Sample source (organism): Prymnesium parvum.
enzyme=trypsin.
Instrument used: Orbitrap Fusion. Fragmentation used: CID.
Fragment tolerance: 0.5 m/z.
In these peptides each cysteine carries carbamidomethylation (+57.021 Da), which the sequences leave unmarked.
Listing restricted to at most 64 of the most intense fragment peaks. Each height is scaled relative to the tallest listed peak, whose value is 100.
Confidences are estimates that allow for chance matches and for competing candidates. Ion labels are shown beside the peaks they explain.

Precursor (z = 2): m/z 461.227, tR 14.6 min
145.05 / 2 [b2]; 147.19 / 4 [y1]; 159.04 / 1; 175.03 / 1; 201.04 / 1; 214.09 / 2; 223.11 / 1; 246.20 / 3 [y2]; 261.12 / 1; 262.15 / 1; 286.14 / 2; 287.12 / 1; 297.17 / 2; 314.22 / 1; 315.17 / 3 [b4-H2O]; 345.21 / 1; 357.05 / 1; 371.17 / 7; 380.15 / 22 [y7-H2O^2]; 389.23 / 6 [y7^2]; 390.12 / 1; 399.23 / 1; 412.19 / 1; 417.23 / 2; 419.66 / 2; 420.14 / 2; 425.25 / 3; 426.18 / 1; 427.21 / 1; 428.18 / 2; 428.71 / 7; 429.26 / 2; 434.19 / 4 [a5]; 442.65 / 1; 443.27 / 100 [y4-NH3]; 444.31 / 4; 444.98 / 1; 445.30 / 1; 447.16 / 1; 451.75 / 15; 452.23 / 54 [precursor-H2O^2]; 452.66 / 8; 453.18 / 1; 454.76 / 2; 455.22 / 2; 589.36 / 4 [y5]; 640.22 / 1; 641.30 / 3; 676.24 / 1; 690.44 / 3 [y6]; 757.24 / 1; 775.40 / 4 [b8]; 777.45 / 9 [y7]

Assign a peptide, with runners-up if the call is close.
GSSTEDVVK, probability 99%